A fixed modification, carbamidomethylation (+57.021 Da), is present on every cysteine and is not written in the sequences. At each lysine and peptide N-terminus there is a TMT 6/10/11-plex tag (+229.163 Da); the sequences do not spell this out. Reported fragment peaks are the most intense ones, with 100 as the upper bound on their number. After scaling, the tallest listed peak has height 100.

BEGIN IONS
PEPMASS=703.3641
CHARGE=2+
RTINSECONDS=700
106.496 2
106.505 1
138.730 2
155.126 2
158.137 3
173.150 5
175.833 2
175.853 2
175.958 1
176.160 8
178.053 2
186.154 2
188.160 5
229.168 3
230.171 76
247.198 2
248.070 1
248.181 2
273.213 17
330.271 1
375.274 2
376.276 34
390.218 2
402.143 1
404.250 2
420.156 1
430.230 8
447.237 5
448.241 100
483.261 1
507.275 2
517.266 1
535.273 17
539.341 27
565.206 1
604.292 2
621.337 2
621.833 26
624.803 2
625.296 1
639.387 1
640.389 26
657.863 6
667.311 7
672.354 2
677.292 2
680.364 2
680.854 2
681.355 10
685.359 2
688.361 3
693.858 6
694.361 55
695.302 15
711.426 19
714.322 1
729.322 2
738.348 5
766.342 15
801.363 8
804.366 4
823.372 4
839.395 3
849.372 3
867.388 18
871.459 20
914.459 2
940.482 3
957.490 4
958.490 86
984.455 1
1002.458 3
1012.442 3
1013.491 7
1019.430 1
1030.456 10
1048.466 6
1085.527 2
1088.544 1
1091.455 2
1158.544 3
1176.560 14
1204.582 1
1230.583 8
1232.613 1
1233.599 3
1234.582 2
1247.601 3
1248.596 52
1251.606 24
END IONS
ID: W(diox)SCATYK (very likely, 90%)
PTMs: dioxidation on W1
Chemical formula: C57[13C]8H98N12[15N]2O18S
Calculated monoisotopic mass: 1404.7113 Da
Error: +1.6 ppm
Backbone bonds with an ion: 6 of 6
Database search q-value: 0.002
Observed mass: 1404.714 Da
Annotation: whole tag = 230.171; int. SC = 248.070; y_1 = 376.276; int. SCAT = 420.156; b_1 = 448.241; a_2 = 507.275; b_2-H2O = 517.266; b_2 = 535.273; y_2 = 539.341; y_3 = 640.389; a_3 = 667.311; b_3-H2O = 677.292; parent-H2O(2+) = 694.361; b_3 = 695.302; y_4 = 711.426; a_4 = 738.348; b_4 = 766.342; a_5 = 839.395; b_5-H2O = 849.372; b_5 = 867.388; y_5 = 871.459; y_6-H2O = 940.482; y_6 = 958.490; a_6 = 1002.458; b_6-H2O = 1012.442; b_6 = 1030.456

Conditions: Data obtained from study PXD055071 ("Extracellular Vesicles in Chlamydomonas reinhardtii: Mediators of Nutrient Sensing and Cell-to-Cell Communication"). Sampled organism(s): Chlamydomonas reinhardtii. Recorded for this sample: material: extracellular vesicles from culture medium. Proteins were subjected to digestion with trypsin. Measured on Orbitrap Fusion (HCD).